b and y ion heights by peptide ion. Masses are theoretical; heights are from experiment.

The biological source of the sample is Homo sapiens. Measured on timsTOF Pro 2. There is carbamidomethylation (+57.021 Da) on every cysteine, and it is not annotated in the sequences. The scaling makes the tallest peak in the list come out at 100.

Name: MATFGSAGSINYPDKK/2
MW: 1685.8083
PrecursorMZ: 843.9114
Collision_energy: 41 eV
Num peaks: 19
275.208 38 y2
304.133 42 b3
390.235 19 y3
451.201 21 b4
487.287 100 y4
508.222 36 b5
650.351 15 y5
723.313 25 b8
764.394 8 y6
810.345 19 b9
877.478 48 y7
923.429 17 b10
964.510 18 y8
1021.531 36 y9
1092.568 32 y10
1179.600 8 y11
1236.622 50 y12
1383.690 7 y13
1484.738 21 y14

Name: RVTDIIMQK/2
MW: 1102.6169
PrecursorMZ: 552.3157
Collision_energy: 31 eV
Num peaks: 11
275.171 38 y2
406.212 26 y3
472.251 37 b4
519.296 31 y4
585.336 91 b5
632.380 48 y5
698.420 100 b6
829.460 71 b7
848.455 5 y7
947.523 12 y8
957.519 77 b8

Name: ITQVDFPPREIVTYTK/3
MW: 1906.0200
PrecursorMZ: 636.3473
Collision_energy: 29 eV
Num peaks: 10
343.198 38 b3
557.293 53 b5
602.340 63 y10^2+
675.874 52 y11^2+
698.385 78 b12^2+
733.388 72 y12^2+
782.922 100 y13^2+
846.951 83 y14^2+
897.475 63 y15^2+
898.467 66 b8

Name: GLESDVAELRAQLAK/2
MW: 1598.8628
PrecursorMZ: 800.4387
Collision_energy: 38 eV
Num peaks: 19
218.150 83 y2
331.234 86 y3
387.187 53 b4
502.214 54 b5
530.330 54 y5
601.283 16 b6
672.320 71 b7
686.431 100 y6
799.515 92 y7
801.362 72 b8
914.447 30 b9
928.557 82 y8
999.595 38 y9
1098.663 33 y10
1213.690 64 y11
1269.643 64 b12
1300.722 89 y12
1382.727 14 b13
1429.765 58 y13

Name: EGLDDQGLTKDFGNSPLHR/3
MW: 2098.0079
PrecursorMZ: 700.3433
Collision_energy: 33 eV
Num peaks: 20
464.243 20 y8^2+
521.757 45 y9^2+
522.315 94 y4
530.209 87 b5
609.347 18 y5
636.328 35 y11^2+
692.870 59 y12^2+
721.381 58 y13^2+
723.390 55 y6
780.411 85 y7
785.410 54 y14^2+
789.358 54 b15^2+
842.924 100 y15^2+
894.426 21 b17^2+
900.437 39 y16^2+
927.480 84 y8
956.979 10 y17^2+
962.955 42 b18^2+
985.490 43 y18^2+
1042.506 22 y9

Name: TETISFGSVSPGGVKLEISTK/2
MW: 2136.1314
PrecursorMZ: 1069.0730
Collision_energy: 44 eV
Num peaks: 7
532.261 100 b5
974.588 59 y9
1009.484 68 b10
1128.662 27 y11
1215.694 13 y12
1401.795 43 y14
1605.885 68 y16

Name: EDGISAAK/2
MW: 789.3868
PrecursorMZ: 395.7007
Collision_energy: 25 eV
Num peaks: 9
218.150 43 y2
289.187 40 y3
302.098 28 b3
376.219 100 y4
489.303 75 y5
502.214 16 b5
546.325 70 y6
644.289 10 b7
661.352 35 y7

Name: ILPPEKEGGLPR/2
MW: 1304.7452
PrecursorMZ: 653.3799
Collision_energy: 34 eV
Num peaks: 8
227.175 100 b2
272.172 67 y2
499.299 70 y5
628.341 39 y6
756.436 40 y7
885.479 53 y8
982.532 89 y9
1079.584 60 y10

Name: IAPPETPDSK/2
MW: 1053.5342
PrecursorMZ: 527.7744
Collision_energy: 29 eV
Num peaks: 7
234.145 42 y2
446.225 35 y4
547.272 27 y5
676.315 33 y6
773.368 100 y7
870.420 68 y8
941.457 37 y9

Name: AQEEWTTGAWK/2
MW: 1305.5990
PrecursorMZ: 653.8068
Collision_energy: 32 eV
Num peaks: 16
200.103 25 b2
329.146 22 b3
333.192 7 y2
404.229 16 y3
458.188 24 b4
461.251 3 y4
562.298 15 y5
644.267 17 b5
663.346 31 y6
745.315 14 b6
846.363 14 b7
849.425 100 y7
974.421 17 b9
978.468 34 y8
1107.510 36 y9
1160.501 11 b10

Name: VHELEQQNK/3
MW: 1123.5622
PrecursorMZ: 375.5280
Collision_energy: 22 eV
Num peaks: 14
237.135 11 b2
261.156 48 y2
304.656 6 b5^2+
366.177 49 b3
380.203 42 y6^2+
389.214 19 y3
479.261 78 b4
517.273 100 y4
608.304 28 b5
646.315 31 y5
736.362 27 b6
759.400 22 y6
864.421 29 b7
888.442 26 y7

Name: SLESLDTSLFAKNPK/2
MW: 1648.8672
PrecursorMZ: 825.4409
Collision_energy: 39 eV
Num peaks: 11
417.198 100 b4
486.303 54 y4
557.341 26 y5
645.309 68 b6
704.409 57 y6
746.357 56 b7
904.525 80 y8
1005.573 26 y9
1120.600 70 y10
1233.684 26 y11
1406.716 10 b13